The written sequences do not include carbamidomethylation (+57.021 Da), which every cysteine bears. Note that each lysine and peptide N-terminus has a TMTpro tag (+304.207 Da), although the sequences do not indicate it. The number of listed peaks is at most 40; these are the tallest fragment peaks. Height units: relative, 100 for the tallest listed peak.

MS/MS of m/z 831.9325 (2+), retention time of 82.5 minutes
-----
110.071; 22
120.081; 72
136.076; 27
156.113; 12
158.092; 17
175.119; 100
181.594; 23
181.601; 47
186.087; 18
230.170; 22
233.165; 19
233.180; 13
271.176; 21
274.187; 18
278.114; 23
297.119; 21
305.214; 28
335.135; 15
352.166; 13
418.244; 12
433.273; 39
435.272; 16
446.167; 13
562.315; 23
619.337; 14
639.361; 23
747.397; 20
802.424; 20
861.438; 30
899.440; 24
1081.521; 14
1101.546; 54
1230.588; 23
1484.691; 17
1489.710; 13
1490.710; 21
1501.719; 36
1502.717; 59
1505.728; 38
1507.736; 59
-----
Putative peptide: QEGQNYGFFLR [0.99]
Chemical formula: C70[13C]7H112N18[15N]2O21; Precursor mass error: +1.1 ppm; Bond coverage: 9 of 10; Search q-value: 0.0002; Order taken from the database: F9-L10
Explained peaks: immonium F 120.081 | immonium Y 136.076 | y1-NH3 158.092 | y1 175.119 | int(GQ) 186.087 | y2-NH3 271.176 | int(NY) 278.114 | cleaved tag 305.214 | int(NYG) 335.135 | int(GFF) 352.166 | y3-NH3 418.244 | b1 433.273 | y3 435.272 | b2 562.315 | b3 619.337 | y5 639.361 | b4 747.397 | y6 802.424 | b5 861.438 | y7-NH3 899.440 | b7 1081.521 | y9 1101.546 | y10 1230.588

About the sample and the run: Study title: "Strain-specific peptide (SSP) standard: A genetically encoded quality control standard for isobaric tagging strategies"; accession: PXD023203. The analysed material came from Mus musculus. Sample conditions: material: liver; mixed channels: liver from 8 mouse strains (129S1/SvImJ, A/J, C57BL/6J, CAST/EiJ, NOD/ShiLtJ, NZO/HlLtJ, PWK/PhJ, WSB/EiJ). Digestion was done with trypsin. Run on Orbitrap Eclipse, fragmented with HCD.